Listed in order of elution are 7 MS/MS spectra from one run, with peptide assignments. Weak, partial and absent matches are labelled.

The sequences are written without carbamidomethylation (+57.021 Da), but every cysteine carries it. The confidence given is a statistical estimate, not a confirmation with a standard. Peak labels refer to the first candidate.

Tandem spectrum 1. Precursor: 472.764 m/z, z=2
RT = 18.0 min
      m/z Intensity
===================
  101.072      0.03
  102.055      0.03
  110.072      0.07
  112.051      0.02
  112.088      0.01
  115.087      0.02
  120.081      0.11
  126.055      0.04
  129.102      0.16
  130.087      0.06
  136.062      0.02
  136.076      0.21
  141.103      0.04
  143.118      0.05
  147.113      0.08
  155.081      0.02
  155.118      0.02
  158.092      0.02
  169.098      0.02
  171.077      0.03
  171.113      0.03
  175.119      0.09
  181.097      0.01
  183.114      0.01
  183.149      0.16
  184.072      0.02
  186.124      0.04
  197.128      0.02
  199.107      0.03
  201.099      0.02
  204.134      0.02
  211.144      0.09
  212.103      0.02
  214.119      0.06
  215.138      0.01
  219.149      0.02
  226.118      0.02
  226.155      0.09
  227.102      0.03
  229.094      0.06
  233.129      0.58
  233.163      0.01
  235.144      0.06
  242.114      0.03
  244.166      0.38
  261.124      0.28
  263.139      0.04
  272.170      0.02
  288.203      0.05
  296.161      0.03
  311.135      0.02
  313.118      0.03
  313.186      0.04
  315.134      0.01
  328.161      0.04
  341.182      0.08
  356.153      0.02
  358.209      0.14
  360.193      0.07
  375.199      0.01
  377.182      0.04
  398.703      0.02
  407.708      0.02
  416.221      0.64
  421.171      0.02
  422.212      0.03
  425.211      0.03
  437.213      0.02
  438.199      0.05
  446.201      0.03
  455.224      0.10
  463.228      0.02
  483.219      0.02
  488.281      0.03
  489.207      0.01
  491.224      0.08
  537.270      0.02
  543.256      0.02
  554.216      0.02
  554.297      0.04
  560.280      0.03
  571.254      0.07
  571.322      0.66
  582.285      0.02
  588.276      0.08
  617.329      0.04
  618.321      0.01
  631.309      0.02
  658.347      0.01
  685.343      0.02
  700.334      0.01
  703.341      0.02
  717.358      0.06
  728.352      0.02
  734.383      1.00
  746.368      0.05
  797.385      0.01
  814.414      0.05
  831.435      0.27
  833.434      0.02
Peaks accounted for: 147.113 -> y1 +K | 244.166 -> y2 +P | 358.209 -> y3 +N | 571.322 -> y5 +VN | 734.383 -> y6 +Y | 831.435 -> y7 +P | 416.221 -> y7++ | 211.144 -> b2 +IP | 129.102 -> y1-H2O | 130.087 -> y1-NH3 | 226.155 -> y2-H2O | 341.182 -> y3-NH3 | 455.224 -> y4-NH3 | 554.297 -> y5-NH3 | 717.358 -> y6-NH3 | 814.414 -> y7-NH3 | 407.708 -> y7-NH3++ | 183.149 -> a2 | 186.124 -> internal VN-CO | 201.099 -> internal NN-CO | 212.103 -> internal NP | 214.119 -> internal VN | 229.094 -> internal NN | 233.129 -> internal PY-CO | 235.144 -> internal YV-CO | 261.124 -> internal PY | 263.139 -> internal YV | 328.161 -> internal VNN | 360.193 -> internal PYV | 377.182 -> internal YVN | 491.224 -> internal YVNN | 588.276 -> internal PYVNN | 136.076 -> imm Y
Possible peptides:
1. IPYVNNPK	95%
Mods: none
Theoretical neutral mass: 943.5127 Da
Bonds covered: 6 of 7

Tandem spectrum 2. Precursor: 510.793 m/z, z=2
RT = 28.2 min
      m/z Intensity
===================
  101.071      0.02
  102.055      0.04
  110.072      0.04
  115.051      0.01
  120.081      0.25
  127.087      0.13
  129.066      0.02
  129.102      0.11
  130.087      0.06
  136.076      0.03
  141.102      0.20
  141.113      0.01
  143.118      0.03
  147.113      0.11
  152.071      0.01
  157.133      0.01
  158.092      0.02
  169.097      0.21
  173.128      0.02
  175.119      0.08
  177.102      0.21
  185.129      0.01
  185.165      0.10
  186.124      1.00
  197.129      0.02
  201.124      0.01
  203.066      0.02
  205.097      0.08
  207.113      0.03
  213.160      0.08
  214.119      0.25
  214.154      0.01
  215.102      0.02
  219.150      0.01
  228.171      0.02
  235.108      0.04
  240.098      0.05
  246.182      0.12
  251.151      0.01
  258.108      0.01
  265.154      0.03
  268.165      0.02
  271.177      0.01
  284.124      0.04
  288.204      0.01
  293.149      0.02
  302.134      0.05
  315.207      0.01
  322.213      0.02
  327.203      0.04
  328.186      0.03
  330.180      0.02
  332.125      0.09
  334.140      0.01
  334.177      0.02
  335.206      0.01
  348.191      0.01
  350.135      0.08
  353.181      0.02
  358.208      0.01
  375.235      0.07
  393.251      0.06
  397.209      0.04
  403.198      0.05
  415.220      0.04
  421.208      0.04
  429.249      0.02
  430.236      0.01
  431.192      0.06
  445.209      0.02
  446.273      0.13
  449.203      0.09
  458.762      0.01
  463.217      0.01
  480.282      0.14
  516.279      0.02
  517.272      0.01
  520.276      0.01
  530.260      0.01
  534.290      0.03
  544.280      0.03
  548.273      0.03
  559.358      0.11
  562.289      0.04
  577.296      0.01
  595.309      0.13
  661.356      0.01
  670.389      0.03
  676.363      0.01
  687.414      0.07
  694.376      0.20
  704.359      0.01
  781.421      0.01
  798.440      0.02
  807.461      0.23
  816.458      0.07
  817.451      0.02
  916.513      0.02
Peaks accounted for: 147.113 -> y1 +K | 246.182 -> y2 +V | 393.251 -> y3 +F | 480.282 -> y4 +S | 595.309 -> y5 +D | 694.376 -> y6 +V | 807.461 -> y7 +I | 214.119 -> b2 +NV | 327.203 -> b3 +I | 129.102 -> y1-H2O | 130.087 -> y1-NH3 | 228.171 -> y2-H2O | 577.296 -> y5-H2O | 676.363 -> y6-H2O | 186.124 -> a2 | 185.165 -> internal VI-CO | 203.066 -> internal DS | 207.113 -> internal SF-CO | 213.160 -> internal VI | 215.102 -> internal VD | 235.108 -> internal SF | 284.124 -> internal VDS-H2O | 302.134 -> internal VDS | 328.186 -> internal IVD | 332.125 -> internal DSF-H2O | 334.177 -> internal SFV | 350.135 -> internal DSF | 415.220 -> internal IVDS | 449.203 -> internal VDSF | 120.081 -> imm F
Possible peptides:
1. NVIVDSFVK	90%
Mods: none
Theoretical neutral mass: 1019.5651 Da
Bonds covered: 7 of 8
Likely interfering peptide: GFEQLASLR [z=2] - 175.119 -> y1 | 205.097 -> b2 | 288.204 -> y2 | 334.140 -> b3 | 375.235 -> y3 | 446.273 -> y4 | 559.358 -> y5 | 687.414 -> y6 | 816.458 -> y7

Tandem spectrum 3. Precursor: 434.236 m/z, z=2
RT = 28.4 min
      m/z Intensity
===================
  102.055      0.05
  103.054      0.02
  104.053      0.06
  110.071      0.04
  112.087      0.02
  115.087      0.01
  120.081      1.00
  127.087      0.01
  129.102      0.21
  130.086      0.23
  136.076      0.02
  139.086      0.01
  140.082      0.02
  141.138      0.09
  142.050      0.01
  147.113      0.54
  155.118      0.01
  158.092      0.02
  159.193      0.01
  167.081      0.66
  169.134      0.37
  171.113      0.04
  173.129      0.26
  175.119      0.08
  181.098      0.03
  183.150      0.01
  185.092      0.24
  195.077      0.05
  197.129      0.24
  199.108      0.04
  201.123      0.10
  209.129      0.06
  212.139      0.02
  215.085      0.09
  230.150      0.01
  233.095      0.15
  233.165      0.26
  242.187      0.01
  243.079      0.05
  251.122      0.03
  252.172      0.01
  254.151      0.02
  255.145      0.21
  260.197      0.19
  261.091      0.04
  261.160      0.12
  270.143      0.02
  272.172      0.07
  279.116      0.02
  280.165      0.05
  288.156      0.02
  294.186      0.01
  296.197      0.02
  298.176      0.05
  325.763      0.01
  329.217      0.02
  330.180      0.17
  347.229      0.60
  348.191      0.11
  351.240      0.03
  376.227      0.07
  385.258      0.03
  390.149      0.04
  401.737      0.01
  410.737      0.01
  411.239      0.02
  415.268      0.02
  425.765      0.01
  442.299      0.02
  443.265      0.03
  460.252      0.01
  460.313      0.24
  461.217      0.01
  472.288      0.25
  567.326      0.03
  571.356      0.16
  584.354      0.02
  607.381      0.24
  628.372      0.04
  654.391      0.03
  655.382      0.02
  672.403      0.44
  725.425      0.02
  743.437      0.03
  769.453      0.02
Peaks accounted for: 147.113 -> y1 +K | 260.197 -> y2 +I | 347.229 -> y3 +S | 460.313 -> y4 +I | 607.381 -> y5 +F | 261.091 -> b2 +EM | 129.102 -> y1-H2O | 130.086 -> y1-NH3 | 242.187 -> y2-H2O | 329.217 -> y3-H2O | 442.299 -> y4-H2O | 243.079 -> b2-H2O | 390.149 -> b3-H2O | 102.055 -> a1 | 233.095 -> a2 | 330.180 -> internal FIS-H2O | 348.191 -> internal FIS | 104.053 -> imm M | 120.081 -> imm F
Possible peptides:
1. EMFISIK	85%
Mods: none
Theoretical neutral mass: 866.4572 Da
Bonds covered: 5 of 6

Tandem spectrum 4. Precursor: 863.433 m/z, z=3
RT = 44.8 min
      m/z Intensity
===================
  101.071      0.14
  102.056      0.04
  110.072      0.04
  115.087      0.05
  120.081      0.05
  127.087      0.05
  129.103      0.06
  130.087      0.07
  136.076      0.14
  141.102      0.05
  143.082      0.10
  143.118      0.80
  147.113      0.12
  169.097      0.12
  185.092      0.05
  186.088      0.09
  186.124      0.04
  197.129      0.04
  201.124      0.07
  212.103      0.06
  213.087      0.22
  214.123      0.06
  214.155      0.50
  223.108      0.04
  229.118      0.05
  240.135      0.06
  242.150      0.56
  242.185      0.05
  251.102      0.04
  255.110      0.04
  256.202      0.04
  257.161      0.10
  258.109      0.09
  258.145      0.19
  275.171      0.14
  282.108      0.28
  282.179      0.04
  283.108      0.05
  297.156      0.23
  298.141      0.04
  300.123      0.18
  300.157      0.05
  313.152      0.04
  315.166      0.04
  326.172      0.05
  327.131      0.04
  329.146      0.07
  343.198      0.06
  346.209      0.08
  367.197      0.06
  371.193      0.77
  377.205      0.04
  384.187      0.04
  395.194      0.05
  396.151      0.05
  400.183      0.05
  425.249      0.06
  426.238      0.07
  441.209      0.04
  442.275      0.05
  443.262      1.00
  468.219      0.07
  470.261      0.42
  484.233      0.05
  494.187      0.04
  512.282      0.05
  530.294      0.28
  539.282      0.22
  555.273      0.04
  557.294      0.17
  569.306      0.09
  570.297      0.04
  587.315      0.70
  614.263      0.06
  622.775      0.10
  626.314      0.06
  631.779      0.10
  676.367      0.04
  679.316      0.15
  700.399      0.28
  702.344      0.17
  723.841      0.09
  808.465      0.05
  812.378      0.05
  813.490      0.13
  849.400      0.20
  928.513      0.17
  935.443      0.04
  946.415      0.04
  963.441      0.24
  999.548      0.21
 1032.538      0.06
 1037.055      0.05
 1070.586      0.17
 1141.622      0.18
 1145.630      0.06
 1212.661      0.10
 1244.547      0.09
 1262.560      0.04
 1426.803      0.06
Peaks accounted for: nothing assigned
Possible peptides: unknown

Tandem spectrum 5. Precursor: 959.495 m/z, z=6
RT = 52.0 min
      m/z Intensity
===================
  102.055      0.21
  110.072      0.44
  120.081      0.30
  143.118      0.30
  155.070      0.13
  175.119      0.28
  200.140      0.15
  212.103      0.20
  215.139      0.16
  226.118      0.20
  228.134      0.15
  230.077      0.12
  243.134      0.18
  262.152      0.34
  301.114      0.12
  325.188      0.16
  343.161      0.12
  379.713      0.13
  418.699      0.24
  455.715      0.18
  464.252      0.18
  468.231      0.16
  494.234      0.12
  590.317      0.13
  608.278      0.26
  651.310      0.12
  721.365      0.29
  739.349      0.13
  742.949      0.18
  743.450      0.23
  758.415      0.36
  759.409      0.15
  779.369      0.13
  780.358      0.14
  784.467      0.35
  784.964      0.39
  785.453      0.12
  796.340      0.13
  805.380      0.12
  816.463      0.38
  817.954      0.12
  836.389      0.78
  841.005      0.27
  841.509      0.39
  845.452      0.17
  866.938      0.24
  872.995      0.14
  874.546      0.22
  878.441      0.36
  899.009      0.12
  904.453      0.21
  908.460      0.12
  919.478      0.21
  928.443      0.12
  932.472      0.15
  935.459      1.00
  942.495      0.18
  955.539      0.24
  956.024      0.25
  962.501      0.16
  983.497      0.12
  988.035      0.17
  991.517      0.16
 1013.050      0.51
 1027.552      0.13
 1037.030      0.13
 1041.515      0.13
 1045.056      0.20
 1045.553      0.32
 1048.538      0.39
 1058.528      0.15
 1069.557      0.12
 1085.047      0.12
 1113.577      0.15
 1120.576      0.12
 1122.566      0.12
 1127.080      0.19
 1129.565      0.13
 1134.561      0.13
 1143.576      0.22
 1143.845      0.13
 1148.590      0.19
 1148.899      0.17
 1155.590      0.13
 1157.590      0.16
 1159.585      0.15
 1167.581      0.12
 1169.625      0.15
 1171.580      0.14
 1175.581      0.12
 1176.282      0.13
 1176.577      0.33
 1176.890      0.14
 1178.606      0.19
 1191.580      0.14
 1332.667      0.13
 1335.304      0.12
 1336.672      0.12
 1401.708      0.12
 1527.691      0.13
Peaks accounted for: nothing assigned
Possible peptides: no peptide assigned

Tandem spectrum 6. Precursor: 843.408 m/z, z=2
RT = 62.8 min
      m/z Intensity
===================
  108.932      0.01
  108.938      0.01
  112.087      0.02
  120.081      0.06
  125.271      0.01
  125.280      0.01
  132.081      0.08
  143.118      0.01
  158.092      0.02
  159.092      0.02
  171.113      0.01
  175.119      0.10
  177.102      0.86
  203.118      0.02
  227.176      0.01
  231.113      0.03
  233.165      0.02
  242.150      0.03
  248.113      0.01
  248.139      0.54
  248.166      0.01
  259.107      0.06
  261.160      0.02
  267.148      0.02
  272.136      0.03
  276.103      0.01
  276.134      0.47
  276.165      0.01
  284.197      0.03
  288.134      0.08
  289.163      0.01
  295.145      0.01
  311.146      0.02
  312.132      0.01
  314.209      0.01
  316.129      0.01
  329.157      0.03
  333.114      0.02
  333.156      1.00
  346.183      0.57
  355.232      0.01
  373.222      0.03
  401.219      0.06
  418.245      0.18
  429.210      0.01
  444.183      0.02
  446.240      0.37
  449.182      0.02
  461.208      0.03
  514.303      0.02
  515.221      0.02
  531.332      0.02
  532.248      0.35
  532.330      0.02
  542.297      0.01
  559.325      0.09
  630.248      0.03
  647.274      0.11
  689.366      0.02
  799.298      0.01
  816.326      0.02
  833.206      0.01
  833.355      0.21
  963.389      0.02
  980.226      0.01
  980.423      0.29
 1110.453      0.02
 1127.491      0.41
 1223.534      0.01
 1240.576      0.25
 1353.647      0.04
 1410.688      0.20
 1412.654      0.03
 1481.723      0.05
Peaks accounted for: nothing assigned
Possible peptides: no confident match

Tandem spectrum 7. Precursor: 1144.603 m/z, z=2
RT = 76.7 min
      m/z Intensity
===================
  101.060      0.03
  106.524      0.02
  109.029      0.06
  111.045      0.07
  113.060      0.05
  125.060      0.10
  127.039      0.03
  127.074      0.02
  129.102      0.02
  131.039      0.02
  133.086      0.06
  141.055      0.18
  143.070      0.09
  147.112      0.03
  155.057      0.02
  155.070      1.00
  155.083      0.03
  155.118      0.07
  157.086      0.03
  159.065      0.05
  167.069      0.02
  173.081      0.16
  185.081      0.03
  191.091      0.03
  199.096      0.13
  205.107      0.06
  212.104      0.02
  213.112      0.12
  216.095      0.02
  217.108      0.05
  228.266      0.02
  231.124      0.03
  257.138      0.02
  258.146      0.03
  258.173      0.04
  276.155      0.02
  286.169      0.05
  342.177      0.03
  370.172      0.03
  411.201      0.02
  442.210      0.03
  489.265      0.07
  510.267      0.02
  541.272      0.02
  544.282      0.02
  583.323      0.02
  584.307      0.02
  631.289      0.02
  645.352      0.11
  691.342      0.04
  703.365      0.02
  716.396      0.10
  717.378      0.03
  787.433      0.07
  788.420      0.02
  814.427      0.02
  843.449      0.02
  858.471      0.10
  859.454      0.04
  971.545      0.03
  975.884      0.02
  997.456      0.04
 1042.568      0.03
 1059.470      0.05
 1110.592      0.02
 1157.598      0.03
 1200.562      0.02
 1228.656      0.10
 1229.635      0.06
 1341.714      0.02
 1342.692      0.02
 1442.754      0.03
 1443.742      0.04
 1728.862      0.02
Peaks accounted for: nothing assigned
Possible peptides: no peptide assigned

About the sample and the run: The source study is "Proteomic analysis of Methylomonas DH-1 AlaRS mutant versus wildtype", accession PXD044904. This one is from Methylomonas sp. Recorded for this sample: strain: DH-1; material: cells; medium: nitrate mineral salts medium with 20% methane. Protein digestion was performed with trypsin. Spectra were recorded on Q Exactive Plus using HCD fragmentation.